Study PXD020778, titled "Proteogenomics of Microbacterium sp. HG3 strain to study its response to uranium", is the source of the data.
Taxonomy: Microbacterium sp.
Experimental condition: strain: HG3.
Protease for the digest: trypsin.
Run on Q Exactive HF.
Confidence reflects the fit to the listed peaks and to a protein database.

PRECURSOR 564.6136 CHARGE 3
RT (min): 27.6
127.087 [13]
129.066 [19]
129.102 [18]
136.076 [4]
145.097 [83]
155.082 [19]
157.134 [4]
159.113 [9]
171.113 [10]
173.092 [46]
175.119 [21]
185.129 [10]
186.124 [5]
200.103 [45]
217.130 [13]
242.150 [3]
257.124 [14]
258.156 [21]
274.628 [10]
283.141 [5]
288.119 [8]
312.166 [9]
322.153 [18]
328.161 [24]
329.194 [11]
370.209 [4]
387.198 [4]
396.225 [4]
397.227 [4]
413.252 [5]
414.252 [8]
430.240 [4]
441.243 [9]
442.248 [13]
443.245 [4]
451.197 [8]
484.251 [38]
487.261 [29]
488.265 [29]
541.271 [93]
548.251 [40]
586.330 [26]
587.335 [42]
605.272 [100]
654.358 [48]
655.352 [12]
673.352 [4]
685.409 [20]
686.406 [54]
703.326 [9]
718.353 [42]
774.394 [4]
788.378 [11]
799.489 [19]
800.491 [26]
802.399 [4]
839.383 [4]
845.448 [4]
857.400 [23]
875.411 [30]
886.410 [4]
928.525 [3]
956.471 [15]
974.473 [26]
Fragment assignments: 145.097 a2; 155.082 b2-H2O; 171.113 LG internal; 173.092 b2; 175.119 y1; 186.124 GK internal; 258.156 y2-CH4SO; 274.628 y4++; 288.119 b3; 322.153 y2; 387.198 y3-CH4SO; 451.197 y3; 484.251 y4-CH4SO; 541.271 y5-CH4SO; 548.251 y4; 605.272 y5; 654.358 y6-CH4SO; 673.352 b7; 718.353 y6; 788.378 b8; 857.400 b9-H2O; 875.411 b9; 956.471 b10-H2O; 974.473 b10
Putative peptide: TADGKTVDSVLGPEM[+15.9949]R (99%)
Chemical formula: C69H118N20O27S | Explained intensity: 57% | Bond coverage: 11 of 15 | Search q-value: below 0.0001 | From protein: Carbamoyl phosphate synthase large chain (carB, A0AAJ5VEA5) | Measured neutral mass: 1690.819 Da | Residues whose order the peaks leave open: T1-A2, G4-V7
Looks chimeric with: AGAQIVVGTPGR, 2+, precursor 563.32. Ions: 129.066 b2; 200.103 b3; 328.161 b4; 329.194 y3; 430.240 y4; 441.243 b5; 487.261 y5; 586.330 y6